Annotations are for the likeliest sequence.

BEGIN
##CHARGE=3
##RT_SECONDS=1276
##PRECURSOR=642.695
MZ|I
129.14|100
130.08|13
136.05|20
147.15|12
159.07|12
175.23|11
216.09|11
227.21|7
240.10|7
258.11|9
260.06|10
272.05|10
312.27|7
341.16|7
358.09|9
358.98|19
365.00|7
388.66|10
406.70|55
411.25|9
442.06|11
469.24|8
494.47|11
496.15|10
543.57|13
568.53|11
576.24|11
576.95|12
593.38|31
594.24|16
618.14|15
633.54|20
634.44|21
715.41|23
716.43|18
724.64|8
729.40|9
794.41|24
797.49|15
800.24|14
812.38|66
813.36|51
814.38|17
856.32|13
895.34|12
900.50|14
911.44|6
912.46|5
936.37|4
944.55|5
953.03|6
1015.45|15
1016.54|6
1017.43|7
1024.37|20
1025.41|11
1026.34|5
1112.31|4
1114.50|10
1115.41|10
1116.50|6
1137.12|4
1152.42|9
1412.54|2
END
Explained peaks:
y1	147.15
y6	618.14
y7	715.41
y7++	358.09
y8	812.38
y8++	406.70
y9	911.44
y17++	856.32
b2	216.09
b9	944.55
b10	1015.45
b11	1114.50
b16++	797.49
y1-H2O	129.14
y8-H2O	794.41
imm Y	136.05
b10 13C	1016.54
Leading candidate: SKPKPGVYSAVPPPTSVSK
Conf.: 0.90
Other possibilities: none in contention
Theoretical neutral mass: 1925.0622 Da | Intensity explained: 42% | Cleavages seen: 8 of 18 | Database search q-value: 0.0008 | Stretches of unproven order: S1-K2, P3-S9, P14-S16, V17-S18

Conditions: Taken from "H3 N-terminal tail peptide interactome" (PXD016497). Organism of origin: Xenopus laevis. Sample conditions: material: egg extract; extract: biotinylated H3.3 N-terminal tail peptide pull-down, streptavidin beads. For digestion, trypsin was used. The peptide ions were fragmented by HCD; the mass spectrometer was Orbitrap Fusion. Expect fragment mass errors of up to 0.5 m/z.